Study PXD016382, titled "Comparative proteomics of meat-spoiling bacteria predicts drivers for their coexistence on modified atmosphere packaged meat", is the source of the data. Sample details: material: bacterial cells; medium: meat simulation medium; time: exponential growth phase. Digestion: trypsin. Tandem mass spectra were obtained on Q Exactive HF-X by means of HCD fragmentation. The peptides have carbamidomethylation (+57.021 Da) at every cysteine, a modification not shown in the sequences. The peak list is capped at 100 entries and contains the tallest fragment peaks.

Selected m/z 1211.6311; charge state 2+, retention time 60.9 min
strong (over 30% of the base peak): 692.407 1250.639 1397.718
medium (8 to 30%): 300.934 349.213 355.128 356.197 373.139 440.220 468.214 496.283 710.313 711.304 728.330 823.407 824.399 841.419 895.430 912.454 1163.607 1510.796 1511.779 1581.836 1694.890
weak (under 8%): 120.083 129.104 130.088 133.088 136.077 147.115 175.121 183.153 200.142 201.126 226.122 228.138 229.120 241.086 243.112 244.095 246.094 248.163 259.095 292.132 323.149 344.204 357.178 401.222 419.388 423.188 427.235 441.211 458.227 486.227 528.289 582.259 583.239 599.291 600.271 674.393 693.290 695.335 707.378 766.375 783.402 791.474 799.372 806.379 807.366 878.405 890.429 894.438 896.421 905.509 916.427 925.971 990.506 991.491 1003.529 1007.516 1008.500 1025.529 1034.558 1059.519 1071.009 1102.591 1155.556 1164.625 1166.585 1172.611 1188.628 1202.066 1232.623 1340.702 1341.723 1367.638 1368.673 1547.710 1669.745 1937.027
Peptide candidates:
  EENINQLALFSEENVPVFTTK | firm
Theoretical neutral mass: 2421.2064 Da | Share of listed intensity explained: 69% | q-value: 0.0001 | Measured neutral mass: 2421.248 Da | Residues the ladder does not order: P16-V17
Ions assigned: 692.407 y6; 1250.639 y11; 1397.718 y12; 1581.836 y14; 1510.796 y13; 496.283 y4; 373.139 b3; 349.213 y3; 355.128 b3-H2O; 1163.607 y10; 823.407 b7-H2O; 912.454 b8; 841.419 b7; 468.214 b4-H2O; 710.313 b6-H2O; 728.330 b6; 895.430 b8-NH3; 440.220 int ENVP; 711.304 b6-NH3; 356.197 int INQ; 486.227 b4; 1034.558 y9; 791.474 y7; 905.509 y8; 894.438 b8-H2O; 458.227 a4; 1025.529 b9; 129.104 y1-H2O; 582.259 b5-H2O; 243.112 int NQ; 427.235 int NQLA; 248.163 y2; 259.095 b2; 228.138 int NI; 147.115 y1; 120.083 imm. F; 200.142 int NI-CO; 1172.611 b10; 600.271 b5; 1937.027 y17; 130.088 y1-NH3; 244.095 int EN; 583.239 b5-NH3; 241.086 b2-H2O; 357.178 int ENI; 674.393 y6-H2O; 1232.623 y11-H2O